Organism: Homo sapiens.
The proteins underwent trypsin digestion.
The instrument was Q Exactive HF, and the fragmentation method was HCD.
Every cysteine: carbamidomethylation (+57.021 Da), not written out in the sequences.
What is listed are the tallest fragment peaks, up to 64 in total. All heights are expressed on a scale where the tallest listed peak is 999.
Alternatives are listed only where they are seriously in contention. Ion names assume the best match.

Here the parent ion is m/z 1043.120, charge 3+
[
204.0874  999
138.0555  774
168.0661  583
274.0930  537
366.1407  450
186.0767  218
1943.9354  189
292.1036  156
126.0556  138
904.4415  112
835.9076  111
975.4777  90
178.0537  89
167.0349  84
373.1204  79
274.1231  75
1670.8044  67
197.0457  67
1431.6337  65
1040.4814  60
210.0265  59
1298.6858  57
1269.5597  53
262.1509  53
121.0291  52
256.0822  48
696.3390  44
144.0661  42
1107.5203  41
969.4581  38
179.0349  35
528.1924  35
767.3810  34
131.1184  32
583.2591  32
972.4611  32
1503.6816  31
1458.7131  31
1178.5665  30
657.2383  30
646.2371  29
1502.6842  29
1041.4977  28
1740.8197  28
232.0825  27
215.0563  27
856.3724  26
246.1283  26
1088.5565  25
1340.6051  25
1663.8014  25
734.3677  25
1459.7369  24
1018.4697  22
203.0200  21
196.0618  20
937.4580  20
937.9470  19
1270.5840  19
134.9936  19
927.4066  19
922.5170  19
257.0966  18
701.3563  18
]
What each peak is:
262.1509 y2
701.3563 y6
734.3677 y13²⁺
274.1231 b2
646.2371 b5
856.3724 b7
969.4581 b8
1040.4814 b9
246.1283 a2
138.0555 HexNAc fragment oxonium
144.0661 HexNAc fragment oxonium
168.0661 HexNAc-2H2O oxonium
186.0767 HexNAc-H2O oxonium
204.0874 HexNAc oxonium
274.0930 NeuAc-H2O oxonium
292.1036 NeuAc oxonium
366.1407 HexHexNAc oxonium
528.1924 Hex2HexNAc oxonium
657.2383 HexHexNAcNeuAc oxonium
972.4611 Y1²⁺
1740.8197 Y0
1943.9354 Y1
373.1204 internal CPD
583.2591 internal PDCPL
696.3390 internal PDCPLL
Top hit: LCPDCPLLAPLN[Glycan:HexNAc3Hex3NeuAc1]DSR, probability 90%
Modifications: an N-glycan of composition HexNAc3Hex3NeuAc1 on N12
Calculated monoisotopic mass: 3126.3255 Da
Intensity explained: 73%
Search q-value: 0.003
Taxon: Bos taurus
Order not shown by the fragments: L1-C2, P3-C5, P6-L7, P10-D13, S14-R15